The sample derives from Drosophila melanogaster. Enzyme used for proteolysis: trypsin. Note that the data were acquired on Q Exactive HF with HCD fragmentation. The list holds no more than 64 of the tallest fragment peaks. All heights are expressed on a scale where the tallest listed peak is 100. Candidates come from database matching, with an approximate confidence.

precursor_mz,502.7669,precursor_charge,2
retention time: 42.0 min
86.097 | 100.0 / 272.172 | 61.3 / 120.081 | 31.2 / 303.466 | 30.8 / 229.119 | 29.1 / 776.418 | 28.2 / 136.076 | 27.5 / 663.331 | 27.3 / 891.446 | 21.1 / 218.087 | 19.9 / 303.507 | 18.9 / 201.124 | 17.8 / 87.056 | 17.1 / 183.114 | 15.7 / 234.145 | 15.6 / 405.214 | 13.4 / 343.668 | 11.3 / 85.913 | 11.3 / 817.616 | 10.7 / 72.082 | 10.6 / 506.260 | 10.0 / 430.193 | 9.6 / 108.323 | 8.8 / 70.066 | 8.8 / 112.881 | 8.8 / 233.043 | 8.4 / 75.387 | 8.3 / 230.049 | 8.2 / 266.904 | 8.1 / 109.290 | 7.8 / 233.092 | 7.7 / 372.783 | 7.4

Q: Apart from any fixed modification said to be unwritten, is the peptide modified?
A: No, nothing to report.

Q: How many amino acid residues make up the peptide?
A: A total of 9 residues.

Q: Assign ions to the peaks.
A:
234.145,y2 +SK
663.331,y6
776.418,y7 +L
891.446,y8 +D
229.119,b2 +LD
201.124,a2
430.193,int. DLSN
86.097,Imm-L/I
87.056,Imm-N

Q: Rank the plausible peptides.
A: LDLSNLDSK 0.99

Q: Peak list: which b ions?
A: b2.

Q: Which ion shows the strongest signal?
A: m/z: 86.097 | Ion: Imm-L/I | Description: the immonium ion of leucine or isoleucine

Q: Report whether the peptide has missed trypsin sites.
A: Zero.